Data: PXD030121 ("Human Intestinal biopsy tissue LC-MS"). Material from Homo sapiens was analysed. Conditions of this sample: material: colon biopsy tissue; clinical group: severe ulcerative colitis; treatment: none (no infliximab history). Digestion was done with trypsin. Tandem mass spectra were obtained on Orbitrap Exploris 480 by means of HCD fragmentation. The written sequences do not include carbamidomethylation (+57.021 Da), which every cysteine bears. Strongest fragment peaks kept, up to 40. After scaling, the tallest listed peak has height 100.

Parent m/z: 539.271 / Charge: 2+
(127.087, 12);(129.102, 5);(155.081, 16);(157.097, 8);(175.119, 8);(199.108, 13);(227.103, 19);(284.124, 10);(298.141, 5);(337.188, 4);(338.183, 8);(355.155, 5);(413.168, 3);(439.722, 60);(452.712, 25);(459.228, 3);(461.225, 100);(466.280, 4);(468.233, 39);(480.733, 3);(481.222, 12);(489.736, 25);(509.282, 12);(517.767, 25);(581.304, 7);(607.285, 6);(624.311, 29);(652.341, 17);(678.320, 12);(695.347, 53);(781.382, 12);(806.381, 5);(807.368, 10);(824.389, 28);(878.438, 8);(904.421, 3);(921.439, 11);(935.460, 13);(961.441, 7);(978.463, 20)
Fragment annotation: 175.119: y1 +R | 338.183: y2 +Y | 509.282: y3 +K[Carbamyl] | 624.311: y4 +D | 695.347: y5 +A | 824.389: y6 +E | 921.439: y7 +P | 461.225: y7++ | 978.463: y8 +G | 489.736: y8++ | 157.097: b2 +VG | 607.285: y4-NH3 | 678.320: y5-NH3 | 806.381: y6-H2O | 807.368: y6-NH3 | 904.421: y7-NH3 | 452.712: y7-NH3++ | 961.441: y8-NH3 | 480.733: y8-H2O++ | 481.222: y8-NH3++ | 129.102: a2 | 127.087: int(GP-CO) | 155.081: int(GP) | 199.108: int(PE-CO) | 227.103: int(PE) | 284.124: int(GPE) | 298.141: int(PEA) | 413.168: int(PEAD)
Best match: VGPEADK[Carbamyl]YR - highly likely, 90%
Molecular formula: C46H72N14O16 | Calculated monoisotopic mass: 1076.5251 Da | Share of listed intensity explained: 70% | Bonds covered: 8 of 8 | Protein's organism: Homo sapiens | Measured neutral mass: 1076.527 Da | Stretches of unproven order: none